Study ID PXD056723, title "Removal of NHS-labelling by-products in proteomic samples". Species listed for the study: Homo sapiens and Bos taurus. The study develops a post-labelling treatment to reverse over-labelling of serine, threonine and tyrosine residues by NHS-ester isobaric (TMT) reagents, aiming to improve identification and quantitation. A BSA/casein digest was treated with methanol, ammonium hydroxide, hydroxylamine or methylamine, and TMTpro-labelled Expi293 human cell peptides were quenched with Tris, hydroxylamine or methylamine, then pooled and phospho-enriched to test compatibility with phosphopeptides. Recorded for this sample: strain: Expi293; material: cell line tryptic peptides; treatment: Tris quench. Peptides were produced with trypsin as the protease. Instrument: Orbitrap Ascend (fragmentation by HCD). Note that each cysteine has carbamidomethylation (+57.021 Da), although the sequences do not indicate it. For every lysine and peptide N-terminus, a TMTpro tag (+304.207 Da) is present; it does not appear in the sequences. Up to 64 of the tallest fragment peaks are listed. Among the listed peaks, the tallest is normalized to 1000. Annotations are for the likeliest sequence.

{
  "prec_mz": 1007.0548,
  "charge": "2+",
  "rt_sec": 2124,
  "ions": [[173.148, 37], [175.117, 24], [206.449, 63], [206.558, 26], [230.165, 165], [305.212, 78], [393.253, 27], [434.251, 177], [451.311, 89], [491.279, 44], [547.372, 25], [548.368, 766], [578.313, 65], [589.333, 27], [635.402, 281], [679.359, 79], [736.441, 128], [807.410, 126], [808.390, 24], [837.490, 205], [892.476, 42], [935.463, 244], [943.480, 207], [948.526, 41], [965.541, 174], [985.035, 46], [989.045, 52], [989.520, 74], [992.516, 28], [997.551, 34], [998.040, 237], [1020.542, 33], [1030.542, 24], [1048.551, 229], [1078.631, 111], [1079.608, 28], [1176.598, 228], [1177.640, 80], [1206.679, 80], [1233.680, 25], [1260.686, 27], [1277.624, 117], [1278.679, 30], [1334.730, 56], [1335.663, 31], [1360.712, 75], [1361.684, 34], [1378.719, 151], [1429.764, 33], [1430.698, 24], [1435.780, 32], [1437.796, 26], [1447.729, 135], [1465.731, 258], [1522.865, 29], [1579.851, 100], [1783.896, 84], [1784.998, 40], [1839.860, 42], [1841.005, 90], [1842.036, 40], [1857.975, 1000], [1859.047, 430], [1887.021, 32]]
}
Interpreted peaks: 548.368 y2, 635.402 y3, 1465.731 b11, 935.463 b6, 998.040 precursor-H2O²⁺, 1048.551 b7, 1176.598 b8, 837.490 y5, 434.251 b1, 965.541 y6, 1378.719 b10, 1447.729 b11-H2O, 736.441 y4, 807.410 b5, 1078.631 y7, 1579.851 y12, 451.311 y1, 1206.679 y8, 679.359 b4, 305.212 tag ion, 1360.712 b10-H2O, 578.313 b3, 1334.730 y9, 491.279 b2, 948.526 y6-NH3, 1361.684 b10-NH3, 1435.780 y10, 1522.865 y11, 1030.542 b7-H2O
Plausible peptides:
1. EGSTQQLQTTSPK (confidence 99%)
Precursor mass error: -4.2 ppm | Intensity explained: 58% | Bond coverage: 12 of 12